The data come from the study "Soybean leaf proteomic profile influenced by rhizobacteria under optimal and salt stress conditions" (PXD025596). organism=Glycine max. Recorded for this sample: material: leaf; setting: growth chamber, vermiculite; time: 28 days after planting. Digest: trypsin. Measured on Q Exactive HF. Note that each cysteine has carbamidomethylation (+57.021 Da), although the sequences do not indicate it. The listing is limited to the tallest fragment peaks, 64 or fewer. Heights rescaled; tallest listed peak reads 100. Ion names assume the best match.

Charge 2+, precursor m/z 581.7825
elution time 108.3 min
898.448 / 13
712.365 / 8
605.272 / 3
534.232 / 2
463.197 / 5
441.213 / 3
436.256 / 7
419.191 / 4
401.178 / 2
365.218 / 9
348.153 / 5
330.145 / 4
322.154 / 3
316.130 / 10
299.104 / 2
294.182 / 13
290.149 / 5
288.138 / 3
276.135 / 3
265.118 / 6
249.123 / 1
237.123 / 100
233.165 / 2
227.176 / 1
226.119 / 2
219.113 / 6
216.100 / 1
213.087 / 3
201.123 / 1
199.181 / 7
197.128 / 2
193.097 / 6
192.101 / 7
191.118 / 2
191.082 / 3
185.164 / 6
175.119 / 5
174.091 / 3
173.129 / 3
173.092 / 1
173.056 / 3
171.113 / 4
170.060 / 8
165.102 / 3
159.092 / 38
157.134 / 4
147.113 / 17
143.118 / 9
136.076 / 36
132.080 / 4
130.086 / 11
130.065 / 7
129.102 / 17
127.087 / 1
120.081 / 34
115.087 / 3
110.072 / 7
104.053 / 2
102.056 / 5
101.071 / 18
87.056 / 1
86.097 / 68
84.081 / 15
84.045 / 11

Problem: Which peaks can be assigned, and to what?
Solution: 147.113 -> y1, 294.182 -> y2, 365.218 -> y3, 436.256 -> y4, 712.365 -> y6, 898.448 -> y7, 265.118 -> b2, 129.102 -> y1-18, 130.086 -> y1-17, 441.213 -> y7-17^2+, 237.123 -> a2, 191.118 -> internal-FA-28, 219.113 -> internal-FA, 290.149 -> internal-FAA, 316.130 -> internal-WE, 330.145 -> internal-EFA-18, 348.153 -> internal-EFA, 419.191 -> internal-EFAA, 463.197 -> internal-WEF, 534.232 -> internal-WEFA, 84.045 -> imm E-18, 84.081 -> imm K-17, 102.056 -> imm E, 120.081 -> imm F, 136.076 -> imm Y, 159.092 -> imm W

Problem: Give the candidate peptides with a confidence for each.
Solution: {"TYWEFAAFK": "confident, 99%"}

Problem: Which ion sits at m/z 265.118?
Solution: Identity of m/z 265.118: b2 - the first 2 residues (TY), charge 1+.

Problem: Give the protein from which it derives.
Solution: Proteasome subunit beta (C6SWQ4), residues 214 to 222; number of other genes with the same peptide: 1.

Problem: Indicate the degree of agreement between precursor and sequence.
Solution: Against the calculated m/z of 581.7820, the error is +0.8 ppm.